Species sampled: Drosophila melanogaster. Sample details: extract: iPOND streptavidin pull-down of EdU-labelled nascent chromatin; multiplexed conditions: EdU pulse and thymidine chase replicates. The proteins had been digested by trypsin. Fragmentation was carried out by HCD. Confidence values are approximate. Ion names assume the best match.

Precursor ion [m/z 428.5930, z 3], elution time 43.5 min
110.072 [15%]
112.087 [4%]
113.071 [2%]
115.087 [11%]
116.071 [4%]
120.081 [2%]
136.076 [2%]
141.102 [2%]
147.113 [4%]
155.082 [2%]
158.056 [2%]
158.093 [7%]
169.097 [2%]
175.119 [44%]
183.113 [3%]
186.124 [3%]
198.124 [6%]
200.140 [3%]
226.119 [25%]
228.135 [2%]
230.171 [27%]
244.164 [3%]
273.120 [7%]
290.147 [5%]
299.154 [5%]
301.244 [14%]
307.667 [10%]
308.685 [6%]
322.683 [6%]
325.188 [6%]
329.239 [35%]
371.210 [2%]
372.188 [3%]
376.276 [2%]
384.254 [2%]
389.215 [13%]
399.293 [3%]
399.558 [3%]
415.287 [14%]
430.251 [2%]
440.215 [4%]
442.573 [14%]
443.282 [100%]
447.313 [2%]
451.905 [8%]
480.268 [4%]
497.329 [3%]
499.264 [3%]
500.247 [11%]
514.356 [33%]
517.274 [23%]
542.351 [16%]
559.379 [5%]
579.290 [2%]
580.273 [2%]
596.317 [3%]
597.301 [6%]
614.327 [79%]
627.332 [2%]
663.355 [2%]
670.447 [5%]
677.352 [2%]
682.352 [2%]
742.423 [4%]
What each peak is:
- y(1) +R, 175.119
- y(2) +D, 290.147
- y(3) +V, 389.215
- y(4) +Q, 517.274
- y(5) +P, 614.327
- y(5)(2+), 307.667
- b(4), 670.447
- b(5)(2+) +P, 384.254
- y(1)-NH3, 158.093
- y(2)-NH3, 273.120
- y(3)-NH3, 372.188
- y(4)-H2O, 499.264
- y(4)-NH3, 500.247
- y(5)-H2O, 596.317
- y(5)-NH3, 597.301
- y(5)-NH3(2+), 299.154
- a(2), 186.124
- PQV internal, 325.188
- PQVD internal, 440.215
- imm. R-NH3, 112.087
- intact tag, 230.171
Best match: VNVK[+229.1629]PQVDR, 0.99
PTMs: a TMT 6/10/11-plex tag on K4
Share of listed intensity explained: 42%
Backbone bonds with an ion: 5 of 8
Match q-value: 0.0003
Protein match: Adenosylhomocysteinase (Ahcy, Q27580)
Protein positions: 319-327
Protein's organism: Drosophila melanogaster
Order not shown by the fragments: V1-K4